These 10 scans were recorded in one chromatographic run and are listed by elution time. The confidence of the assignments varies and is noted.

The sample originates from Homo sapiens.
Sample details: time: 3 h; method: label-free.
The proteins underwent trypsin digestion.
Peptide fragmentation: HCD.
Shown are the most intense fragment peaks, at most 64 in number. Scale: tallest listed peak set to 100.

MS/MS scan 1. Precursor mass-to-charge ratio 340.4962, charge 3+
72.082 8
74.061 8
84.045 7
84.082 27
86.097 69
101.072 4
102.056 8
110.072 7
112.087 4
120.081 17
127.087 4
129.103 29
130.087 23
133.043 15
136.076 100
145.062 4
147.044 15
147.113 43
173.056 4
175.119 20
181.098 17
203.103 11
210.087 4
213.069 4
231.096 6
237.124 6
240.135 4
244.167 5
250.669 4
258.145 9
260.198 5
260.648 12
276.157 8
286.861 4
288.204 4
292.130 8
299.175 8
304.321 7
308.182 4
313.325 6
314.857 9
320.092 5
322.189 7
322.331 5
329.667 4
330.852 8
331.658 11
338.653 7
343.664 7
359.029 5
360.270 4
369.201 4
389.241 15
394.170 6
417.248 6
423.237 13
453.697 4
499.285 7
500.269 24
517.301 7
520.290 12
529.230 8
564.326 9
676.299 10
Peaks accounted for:
y1 +R: 175.119
y2 +H[+57.0215]: 369.201
y3 +C[+57.0215]: 529.230
y4 +F: 676.299
y4++: 338.653
y6++ +TE: 453.697
y5-H2O++: 394.170
immonium T: 74.061
immonium E-H2O: 84.045
immonium L/I: 86.097
immonium E: 102.056
immonium H: 110.072
immonium R-NH3: 112.087
immonium F: 120.081
immonium C(cam): 133.043
Leading candidate: ITEFC[+57.0215]H[+57.0215]R
Match confidence: more likely than not
Runners-up: DGVC[+57.0215]AQIEK (less likely)

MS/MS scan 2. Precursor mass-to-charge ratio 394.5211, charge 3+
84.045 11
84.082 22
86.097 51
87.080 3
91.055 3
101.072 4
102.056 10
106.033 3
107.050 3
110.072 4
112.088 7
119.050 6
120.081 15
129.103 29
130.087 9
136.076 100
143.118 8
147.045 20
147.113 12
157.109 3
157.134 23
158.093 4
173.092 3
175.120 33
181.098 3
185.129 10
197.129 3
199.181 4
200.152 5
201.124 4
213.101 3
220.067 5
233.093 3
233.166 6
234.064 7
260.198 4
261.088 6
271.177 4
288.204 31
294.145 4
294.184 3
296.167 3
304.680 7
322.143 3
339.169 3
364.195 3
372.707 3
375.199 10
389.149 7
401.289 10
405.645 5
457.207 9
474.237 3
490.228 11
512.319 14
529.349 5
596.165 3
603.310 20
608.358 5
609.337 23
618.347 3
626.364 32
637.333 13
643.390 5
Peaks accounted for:
y1 +K: 147.113
y2 +L: 260.198
b3++ +RE[+52.9115]Q: 234.064
b4 +E: 596.165
y1-H2O: 129.103
y1-NH3: 130.087
immonium E-H2O: 84.045
immonium K-NH3: 84.082
immonium L/I: 86.097
immonium Q: 101.072
immonium E: 102.056
immonium R-NH3: 112.088
Leading candidate: REQEVNILK, carrying an iron(III) ion in place of three protons (+52.911 Da) at an undetermined site
Match confidence: about even

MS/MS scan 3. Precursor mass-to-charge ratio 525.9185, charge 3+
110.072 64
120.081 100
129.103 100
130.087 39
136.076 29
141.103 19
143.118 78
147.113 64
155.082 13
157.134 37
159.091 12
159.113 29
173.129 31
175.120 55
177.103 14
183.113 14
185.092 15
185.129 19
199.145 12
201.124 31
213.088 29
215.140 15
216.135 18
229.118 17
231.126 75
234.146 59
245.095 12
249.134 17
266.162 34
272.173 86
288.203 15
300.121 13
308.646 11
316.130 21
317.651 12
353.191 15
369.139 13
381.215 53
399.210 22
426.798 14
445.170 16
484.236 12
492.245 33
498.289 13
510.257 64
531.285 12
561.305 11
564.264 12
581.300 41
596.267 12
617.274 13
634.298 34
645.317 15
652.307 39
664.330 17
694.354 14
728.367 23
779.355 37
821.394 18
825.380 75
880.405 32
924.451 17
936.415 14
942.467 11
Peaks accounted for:
y1 +K: 147.113
y2 +S: 234.146
y3 +F: 381.215
y4 +E: 510.257
y5 +A: 581.300
y6 +F: 728.367
y7 +N[-17.0265]: 825.380
y8 +V: 924.451
b2 +KH: 266.162
b6: 652.307
y1-H2O: 129.103
y1-NH3: 130.087
y2-H2O: 216.135
y4-H2O: 492.245
y5-NH3: 564.264
b2-NH3: 249.134
b6-H2O: 634.298
b6-H2O++: 317.651
int(PD-CO): 185.092
int(PD): 213.088
int(N[-17.0265]F): 245.095
int(PDS): 300.121
int(N[-17.0265]FA): 316.130
int(N[-17.0265]FAE): 445.170
immonium H: 110.072
immonium F: 120.081
Leading candidate: KHPDSSVN[-17.0265]FAEFSK
Match confidence: more likely than not

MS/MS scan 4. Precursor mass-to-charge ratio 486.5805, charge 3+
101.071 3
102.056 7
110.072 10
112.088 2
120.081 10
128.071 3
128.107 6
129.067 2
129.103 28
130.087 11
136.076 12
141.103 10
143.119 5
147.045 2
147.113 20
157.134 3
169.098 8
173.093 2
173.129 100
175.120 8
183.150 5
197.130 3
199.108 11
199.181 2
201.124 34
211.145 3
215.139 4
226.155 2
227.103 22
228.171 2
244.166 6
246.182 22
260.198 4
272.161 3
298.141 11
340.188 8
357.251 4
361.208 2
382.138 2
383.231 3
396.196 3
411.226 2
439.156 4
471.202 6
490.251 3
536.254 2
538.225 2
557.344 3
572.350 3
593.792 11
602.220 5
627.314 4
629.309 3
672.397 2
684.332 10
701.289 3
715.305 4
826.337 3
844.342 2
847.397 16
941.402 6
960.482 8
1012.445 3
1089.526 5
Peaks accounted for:
y1 +K: 147.113
y2 +V: 246.182
y3 +D: 361.208
y4 +E: 490.251
y5 +H: 627.314
y6 +G: 684.332
y7 +Y: 847.397
y8 +I: 960.482
y9 +E: 1089.526
y10++ +P: 593.792
y10+++: 396.196
y11++ +A: 629.309
b2 +SI: 201.124
b3 +A: 272.161
y1-H2O: 129.103
y1-NH3: 130.087
y2-H2O: 228.171
a2: 173.129
a3: 244.166
int(AP-CO): 141.103
int(AP): 169.098
int(PE-CO): 199.108
int(PE): 227.103
int(APE): 298.141
int(PEI): 340.188
int(HED): 382.138
int(IAPE): 411.226
int(GHED): 439.156
immonium E: 102.056
immonium H: 110.072
immonium Y: 136.076
Leading candidate: SIAPEIYGHEDVK
Match confidence: almost certain

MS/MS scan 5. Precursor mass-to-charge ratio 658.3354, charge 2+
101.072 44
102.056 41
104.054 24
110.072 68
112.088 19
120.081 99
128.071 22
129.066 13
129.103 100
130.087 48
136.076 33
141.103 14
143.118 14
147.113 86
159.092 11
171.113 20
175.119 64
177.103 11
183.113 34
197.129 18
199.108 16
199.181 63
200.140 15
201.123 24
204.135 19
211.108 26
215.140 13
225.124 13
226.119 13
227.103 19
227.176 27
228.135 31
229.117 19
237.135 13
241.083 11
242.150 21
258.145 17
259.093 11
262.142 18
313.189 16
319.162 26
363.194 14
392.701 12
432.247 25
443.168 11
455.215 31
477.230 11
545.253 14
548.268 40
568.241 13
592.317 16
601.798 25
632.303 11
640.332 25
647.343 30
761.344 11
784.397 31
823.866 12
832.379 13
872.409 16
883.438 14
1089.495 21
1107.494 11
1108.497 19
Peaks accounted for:
y1 +K: 147.113
y2 +D: 262.142
y3 +T: 363.194
y4 +N: 477.230
y5 +A: 548.268
y6 +V: 647.343
y7 +H: 784.397
y7++: 392.701
y9 +DW[+3.9949]: 1089.495
y9++: 545.253
y10++ +L: 601.798
b2 +IL: 227.176
y1-H2O: 129.103
y1-NH3: 130.087
a2: 199.181
int(DW[+3.9949]H): 443.168
immonium H: 110.072
immonium W: 159.092
Leading candidate: ILDW[+3.9949]HVANTDK
Match confidence: highly likely

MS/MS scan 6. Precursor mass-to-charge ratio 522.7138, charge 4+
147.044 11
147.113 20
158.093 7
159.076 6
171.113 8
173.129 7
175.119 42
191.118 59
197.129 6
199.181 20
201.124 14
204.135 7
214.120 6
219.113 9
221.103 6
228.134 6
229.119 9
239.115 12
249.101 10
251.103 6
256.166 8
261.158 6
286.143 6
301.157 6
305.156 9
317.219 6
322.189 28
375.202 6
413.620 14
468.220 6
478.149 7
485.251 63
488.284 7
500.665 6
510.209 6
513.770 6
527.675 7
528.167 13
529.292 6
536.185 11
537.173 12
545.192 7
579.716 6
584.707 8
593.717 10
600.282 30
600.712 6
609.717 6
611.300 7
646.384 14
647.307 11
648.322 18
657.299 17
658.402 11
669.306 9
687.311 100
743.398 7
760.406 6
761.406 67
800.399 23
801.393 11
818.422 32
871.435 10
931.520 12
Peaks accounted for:
y1 +R: 175.119
y2 +F: 322.189
y3 +Y: 485.251
y4 +D: 600.282
y5 +S: 687.311
y6 +I: 800.399
y7 +A: 871.435
y9++ +D[+52.9115]E: 584.707
b2 +AF: 219.113
y1-NH3: 158.093
y3-NH3: 468.220
y5-H2O: 669.306
b6-H2O: 611.300
a2: 191.118
int(IS-CO): 173.129
int(IS): 201.124
int(TH-H2O): 221.103
int(TH): 239.115
Leading candidate: AFTHTAQYDEAISDYFR and an iron(III) ion in place of three protons (+52.911 Da), position not fixed by the fragments
Match confidence: highly likely

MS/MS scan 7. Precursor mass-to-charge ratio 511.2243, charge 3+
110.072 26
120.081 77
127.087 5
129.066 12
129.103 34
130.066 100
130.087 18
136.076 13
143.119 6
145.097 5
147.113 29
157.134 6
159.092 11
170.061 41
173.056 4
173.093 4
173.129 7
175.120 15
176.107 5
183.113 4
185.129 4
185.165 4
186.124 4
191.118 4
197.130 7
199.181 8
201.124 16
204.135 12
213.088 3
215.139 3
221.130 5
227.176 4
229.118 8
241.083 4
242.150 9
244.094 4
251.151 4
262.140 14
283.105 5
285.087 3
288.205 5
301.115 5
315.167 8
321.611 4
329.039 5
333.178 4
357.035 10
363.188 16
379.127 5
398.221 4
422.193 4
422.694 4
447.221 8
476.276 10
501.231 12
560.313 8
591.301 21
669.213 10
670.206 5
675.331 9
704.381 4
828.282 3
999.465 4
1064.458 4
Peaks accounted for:
y1 +K: 147.113
y2 +D: 262.140
y3 +T: 363.188
y4 +L: 476.276
y5 +D: 591.301
y6 +L: 704.381
b2 +GA: 129.066
b3 +L: 242.150
b8: 828.282
y1-H2O: 129.103
y1-NH3: 130.087
y3-H2O++: 173.093
Leading candidate: GALLSM[+15.9949]DALDLTDK plus an iron(III) ion in place of three protons (+52.911 Da), site not determined
Match confidence: highly likely

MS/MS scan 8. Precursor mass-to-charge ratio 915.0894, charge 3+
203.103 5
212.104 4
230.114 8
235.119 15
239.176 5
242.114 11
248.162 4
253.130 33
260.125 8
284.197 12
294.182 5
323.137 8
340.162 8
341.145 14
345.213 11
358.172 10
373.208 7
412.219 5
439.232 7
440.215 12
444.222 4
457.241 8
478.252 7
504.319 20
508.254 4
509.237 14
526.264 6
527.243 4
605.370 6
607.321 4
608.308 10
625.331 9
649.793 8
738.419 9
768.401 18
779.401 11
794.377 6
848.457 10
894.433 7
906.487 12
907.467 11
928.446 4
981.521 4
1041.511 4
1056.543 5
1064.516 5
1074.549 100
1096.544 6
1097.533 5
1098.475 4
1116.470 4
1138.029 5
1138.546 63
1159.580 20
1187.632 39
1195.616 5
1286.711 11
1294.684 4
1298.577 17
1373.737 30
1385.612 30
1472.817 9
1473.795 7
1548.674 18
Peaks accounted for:
y4: 444.222
y7 +PQV: 768.401
y9 +NV: 981.521
y10 +D: 1096.544
y11 +V: 1195.616
y12 +V: 1294.684
b14: 1548.674
y5-NH3: 526.264
b6-H2O++: 340.162
Leading candidate: DRPQEADGIDSVIVVDNVPQVGPDR + an iron(III) ion in place of three protons (+52.911 Da) (site open)
Match confidence: about even

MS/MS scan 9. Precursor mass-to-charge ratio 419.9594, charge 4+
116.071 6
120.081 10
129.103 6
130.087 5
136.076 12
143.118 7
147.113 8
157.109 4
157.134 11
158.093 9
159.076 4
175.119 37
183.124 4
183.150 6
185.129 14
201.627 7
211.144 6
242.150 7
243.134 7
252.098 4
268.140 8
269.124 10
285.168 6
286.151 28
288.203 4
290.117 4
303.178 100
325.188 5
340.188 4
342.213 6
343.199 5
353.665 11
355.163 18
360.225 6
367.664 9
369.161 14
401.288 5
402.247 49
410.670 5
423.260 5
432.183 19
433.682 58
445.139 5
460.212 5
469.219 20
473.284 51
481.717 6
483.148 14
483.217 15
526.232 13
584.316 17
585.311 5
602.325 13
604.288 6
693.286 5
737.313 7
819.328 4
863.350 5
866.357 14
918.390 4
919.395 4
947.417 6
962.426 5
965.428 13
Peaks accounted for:
y1 +R: 175.119
y2 +Q: 303.178
y3 +V: 402.247
y3++: 201.627
y4 +A: 473.284
y5 +E: 602.325
b2 +LA: 185.129
b3 +G: 242.150
b4 +T: 343.199
b8: 863.350
b9 +V: 962.426
y1-H2O: 157.109
y1-NH3: 158.093
y2-H2O: 285.168
y2-NH3: 286.151
y5-H2O: 584.316
b4-H2O: 325.188
a2: 157.134
int(GT): 159.076
int(PL-CO): 183.150
int(PL): 211.144
int(LE): 243.134
Leading candidate: LAGTQPLEVLEAVQR plus an iron(III) ion in place of three protons (+52.911 Da), site not determined
Match confidence: highly likely

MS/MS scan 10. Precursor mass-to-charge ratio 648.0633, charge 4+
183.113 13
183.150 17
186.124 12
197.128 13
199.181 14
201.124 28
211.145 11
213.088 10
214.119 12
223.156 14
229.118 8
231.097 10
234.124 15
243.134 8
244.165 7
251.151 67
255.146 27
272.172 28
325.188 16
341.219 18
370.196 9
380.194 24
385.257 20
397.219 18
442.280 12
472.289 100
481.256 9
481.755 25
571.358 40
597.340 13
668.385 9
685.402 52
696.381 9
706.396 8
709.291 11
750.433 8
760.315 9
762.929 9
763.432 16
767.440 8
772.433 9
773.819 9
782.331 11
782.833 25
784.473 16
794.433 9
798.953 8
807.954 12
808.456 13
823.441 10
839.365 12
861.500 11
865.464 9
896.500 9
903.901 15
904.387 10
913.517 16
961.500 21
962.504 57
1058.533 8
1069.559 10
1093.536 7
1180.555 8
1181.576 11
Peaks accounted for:
y2 +PR: 272.172
y3 +L: 385.257
y4 +S: 472.289
y5 +V: 571.358
y6 +N: 685.402
y7 +V: 784.473
y8 +E: 913.517
b2 +LH: 251.151
b3 +E: 380.194
b12++: 782.331
y2-NH3: 255.146
y7-NH3: 767.440
b12-NH3++: 773.819
a2: 223.156
int(SL-H2O): 183.113
int(LP-CO): 183.150
int(VN-CO): 186.124
int(SL): 201.124
int(LP): 211.145
int(VN): 214.119
int(LD): 229.118
int(IE): 243.134
Leading candidate: LHEWTKPENLDFIEVNVSLPR plus an iron(III) ion in place of three protons (+52.911 Da), site not determined
Match confidence: highly likely